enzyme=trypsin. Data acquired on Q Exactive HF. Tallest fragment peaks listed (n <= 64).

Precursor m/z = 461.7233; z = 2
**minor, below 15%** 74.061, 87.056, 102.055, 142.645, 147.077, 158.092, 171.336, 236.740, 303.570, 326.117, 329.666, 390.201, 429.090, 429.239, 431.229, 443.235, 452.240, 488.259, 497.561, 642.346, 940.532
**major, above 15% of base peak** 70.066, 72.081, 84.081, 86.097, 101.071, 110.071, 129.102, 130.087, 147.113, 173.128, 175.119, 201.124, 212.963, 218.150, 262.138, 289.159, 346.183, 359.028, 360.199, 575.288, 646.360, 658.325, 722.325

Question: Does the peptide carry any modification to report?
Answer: Yes, list oxidation on M3.

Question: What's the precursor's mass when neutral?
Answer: 921.432 Da. Working: subtract the proton mass 1.00728 from the m/z, then multiply by 2.

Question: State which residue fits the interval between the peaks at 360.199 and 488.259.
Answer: Spacing 128.060 -> glutamine (Q), residue mass 128.059.

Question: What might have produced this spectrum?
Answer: SLM[Oxidation]SQGQR (99%)

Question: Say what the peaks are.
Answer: 86.097: Imm-L/I; 101.071: Imm-Q; 158.092: y1-NH3; 173.128: a2; 175.119: y1; 201.124: b2; 360.199: y3; 488.259: y4; 575.288: y5; 658.325: y6-CH4SO; 722.325: y6

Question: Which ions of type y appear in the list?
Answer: y1, y3, y4, y5 and y6.

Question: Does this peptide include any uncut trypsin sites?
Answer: Zero.

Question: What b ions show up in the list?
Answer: b2.

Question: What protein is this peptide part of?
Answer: EGF domain-specific O-linked N-acetylglucosamine transferase (EOGT, A0JND3), residues 193 to 200.